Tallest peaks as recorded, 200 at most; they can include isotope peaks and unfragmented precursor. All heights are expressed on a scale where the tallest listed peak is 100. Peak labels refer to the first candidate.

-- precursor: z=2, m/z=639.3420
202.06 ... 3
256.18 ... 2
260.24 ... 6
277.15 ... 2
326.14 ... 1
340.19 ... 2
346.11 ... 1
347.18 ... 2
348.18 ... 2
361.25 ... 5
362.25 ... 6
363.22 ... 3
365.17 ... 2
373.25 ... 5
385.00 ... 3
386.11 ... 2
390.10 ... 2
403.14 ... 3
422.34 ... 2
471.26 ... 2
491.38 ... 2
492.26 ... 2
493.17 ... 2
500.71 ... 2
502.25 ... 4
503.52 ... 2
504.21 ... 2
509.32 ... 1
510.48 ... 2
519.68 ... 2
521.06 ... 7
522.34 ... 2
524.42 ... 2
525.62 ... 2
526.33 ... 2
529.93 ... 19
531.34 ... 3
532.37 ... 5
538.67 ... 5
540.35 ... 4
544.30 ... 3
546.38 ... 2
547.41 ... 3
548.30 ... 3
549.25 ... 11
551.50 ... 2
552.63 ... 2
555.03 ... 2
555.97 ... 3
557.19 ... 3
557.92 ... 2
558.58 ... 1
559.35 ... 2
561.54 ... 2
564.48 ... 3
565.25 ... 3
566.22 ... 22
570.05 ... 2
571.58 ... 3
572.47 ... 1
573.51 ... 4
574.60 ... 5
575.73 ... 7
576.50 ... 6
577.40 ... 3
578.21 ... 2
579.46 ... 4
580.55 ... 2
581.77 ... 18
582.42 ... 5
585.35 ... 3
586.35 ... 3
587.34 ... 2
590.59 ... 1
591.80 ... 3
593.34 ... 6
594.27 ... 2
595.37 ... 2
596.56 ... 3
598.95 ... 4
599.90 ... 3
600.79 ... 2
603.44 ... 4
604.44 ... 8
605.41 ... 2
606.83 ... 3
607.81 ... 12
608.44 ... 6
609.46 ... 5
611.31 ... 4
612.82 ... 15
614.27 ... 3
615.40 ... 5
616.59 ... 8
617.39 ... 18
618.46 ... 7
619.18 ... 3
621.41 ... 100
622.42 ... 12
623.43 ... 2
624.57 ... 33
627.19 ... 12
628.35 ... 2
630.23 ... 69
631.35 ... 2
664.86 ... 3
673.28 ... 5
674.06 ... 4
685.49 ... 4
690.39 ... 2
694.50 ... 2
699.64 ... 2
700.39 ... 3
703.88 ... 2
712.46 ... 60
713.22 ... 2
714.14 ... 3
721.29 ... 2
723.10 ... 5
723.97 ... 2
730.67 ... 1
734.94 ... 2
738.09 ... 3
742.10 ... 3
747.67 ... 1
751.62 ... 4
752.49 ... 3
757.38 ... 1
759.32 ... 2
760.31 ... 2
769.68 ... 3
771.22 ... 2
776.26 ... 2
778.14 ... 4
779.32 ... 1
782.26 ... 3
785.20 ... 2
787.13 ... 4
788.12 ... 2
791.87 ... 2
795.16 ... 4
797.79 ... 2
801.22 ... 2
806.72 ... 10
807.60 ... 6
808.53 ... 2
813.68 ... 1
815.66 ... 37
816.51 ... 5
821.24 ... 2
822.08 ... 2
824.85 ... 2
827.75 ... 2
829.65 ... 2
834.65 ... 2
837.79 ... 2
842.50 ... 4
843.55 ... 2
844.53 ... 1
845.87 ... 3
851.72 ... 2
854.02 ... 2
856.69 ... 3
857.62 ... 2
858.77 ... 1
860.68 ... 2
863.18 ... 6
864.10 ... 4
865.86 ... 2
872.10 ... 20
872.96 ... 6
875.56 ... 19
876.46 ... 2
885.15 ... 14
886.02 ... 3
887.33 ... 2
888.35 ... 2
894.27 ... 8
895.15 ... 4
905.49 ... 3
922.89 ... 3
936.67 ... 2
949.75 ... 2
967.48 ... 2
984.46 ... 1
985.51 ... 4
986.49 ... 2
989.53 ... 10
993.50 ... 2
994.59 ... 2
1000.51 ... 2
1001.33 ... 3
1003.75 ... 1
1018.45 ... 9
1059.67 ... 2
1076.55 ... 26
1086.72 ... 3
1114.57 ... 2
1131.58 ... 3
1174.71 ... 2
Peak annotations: 202.06 (b2), 260.24 (y2), 373.25 (y3), 403.14 (b4), 502.25 (y4), 529.93 (y9-H2O^2), 549.25 (b5-NH3), 566.22 (b5), 615.40 (y5), 630.23 (precursor-H2O^2), 712.46 (y6), 759.32 (b7-NH3), 875.56 (y7), 876.46 (y7+i), 989.53 (y8), 1018.45 (b9), 1076.55 (y9), 1131.58 (b10)
Rank 1: [Carbamidomethyl]-GSSNYPIEILK (65%); none of these (35%)
Neutral mass: 1276.669 Da

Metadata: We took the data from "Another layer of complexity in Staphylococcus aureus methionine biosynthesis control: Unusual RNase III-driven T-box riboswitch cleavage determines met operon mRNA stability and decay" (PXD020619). The sample was taken from Staphylococcus aureus subsp. aureus str. Newman. The sample: strain: Newman; material: cells; medium: chemically defined medium without methionine; treatment: methionine addition after methionine deprivation; dose: 10 mM methionine; time: 60 min after methionine addition; method: Orbitrap Elite, label-free. Protease for the digest: trypsin. The method of fragmentation was CID. Expect fragment mass errors of up to 0.5 m/z.